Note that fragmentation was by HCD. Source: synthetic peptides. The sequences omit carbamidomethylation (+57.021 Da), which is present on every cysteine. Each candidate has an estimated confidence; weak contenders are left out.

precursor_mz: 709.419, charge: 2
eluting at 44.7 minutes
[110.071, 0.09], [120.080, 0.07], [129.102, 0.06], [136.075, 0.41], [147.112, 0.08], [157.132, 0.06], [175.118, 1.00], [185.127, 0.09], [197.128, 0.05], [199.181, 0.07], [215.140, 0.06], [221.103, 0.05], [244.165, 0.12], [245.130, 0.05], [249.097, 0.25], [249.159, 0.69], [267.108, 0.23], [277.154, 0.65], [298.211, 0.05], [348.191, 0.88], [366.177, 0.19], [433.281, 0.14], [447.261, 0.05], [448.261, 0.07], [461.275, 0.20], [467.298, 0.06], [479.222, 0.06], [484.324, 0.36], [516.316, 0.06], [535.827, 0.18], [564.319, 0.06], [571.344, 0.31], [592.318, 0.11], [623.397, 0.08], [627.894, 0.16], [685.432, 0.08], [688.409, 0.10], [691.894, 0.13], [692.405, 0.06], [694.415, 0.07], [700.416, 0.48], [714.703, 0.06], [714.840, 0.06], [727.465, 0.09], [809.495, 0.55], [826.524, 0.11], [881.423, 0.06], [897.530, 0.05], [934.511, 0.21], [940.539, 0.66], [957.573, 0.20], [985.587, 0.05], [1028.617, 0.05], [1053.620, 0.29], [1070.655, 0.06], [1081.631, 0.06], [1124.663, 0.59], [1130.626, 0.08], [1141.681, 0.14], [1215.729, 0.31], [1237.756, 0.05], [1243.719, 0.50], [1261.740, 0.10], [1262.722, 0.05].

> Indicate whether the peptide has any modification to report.
No modifications to list.

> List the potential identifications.
YLALMVSRPVLR
Probability: 99%

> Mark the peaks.
imm Y 136.075, internal LA-CO 157.132, y(1) 175.118, internal LA 185.127, internal PV 197.128, internal LM 245.130, a(2) 249.159, b(2) 277.154, internal LAL 298.211, b(3) 348.191, a(4) 433.281, b(4) 461.275, y(4)-NH3 467.298, y(4) 484.324, y(9) 2+ 535.827, a(5) 564.319, y(10) 2+ 571.344, b(5) 592.318, y(5)-NH3 623.397, y(11) 2+ 627.894, precursor-H2O 2+ 700.416, y(6) 727.465, y(7)-NH3 809.495, y(7) 826.524, b(8) 934.511, y(8)-NH3 940.539, y(8) 957.573, y(9)-NH3 1053.620, y(9) 1070.655, y(10)-NH3 1124.663, b(10) 1130.626, y(10) 1141.681, a(11) 1215.729, y(11)-NH3 1237.756, b(11) 1243.719

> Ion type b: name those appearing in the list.
b2, b3, b4, b5, b8, b10 and b11.